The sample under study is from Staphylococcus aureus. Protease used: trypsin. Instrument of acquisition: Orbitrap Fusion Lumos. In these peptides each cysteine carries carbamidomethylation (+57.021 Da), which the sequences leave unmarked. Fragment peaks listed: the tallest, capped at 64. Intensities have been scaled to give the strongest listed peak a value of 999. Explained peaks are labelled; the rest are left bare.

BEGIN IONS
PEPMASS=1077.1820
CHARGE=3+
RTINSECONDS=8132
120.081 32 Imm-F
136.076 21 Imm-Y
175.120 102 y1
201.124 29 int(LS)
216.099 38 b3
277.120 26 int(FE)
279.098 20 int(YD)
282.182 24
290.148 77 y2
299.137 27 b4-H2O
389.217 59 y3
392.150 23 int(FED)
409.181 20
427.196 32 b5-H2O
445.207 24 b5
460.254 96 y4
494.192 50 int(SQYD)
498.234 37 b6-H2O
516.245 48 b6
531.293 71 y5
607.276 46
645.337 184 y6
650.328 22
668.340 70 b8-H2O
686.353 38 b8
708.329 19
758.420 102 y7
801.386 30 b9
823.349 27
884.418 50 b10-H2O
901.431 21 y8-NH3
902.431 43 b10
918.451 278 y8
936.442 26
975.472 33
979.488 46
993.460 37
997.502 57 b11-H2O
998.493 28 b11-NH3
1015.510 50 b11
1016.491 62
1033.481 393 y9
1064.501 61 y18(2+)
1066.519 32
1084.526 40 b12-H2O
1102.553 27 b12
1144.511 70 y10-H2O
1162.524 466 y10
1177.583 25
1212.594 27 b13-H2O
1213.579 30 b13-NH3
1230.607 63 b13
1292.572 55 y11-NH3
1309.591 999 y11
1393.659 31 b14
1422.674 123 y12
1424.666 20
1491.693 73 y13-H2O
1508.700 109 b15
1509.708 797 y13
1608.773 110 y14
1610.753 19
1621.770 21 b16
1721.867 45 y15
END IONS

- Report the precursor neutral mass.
  By the relation M = (m/z − 1.00728) × 3, M is 3228.524 Da.

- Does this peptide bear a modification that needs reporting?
  Negative.

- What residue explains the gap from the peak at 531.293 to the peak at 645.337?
  The residue mass of asparagine (N) is 114.043, which matches the gap of 114.044.

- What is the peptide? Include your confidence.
  GGTTQAGLDTLSQYDLVSIFEDCLNAAVDR, firm, 99%

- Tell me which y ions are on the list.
  y1, y2, y3, y4, y5, y6, y7, y8, y9, y10, y11, y12, y13, y14, y15 and y18.

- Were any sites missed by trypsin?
  No missed sites.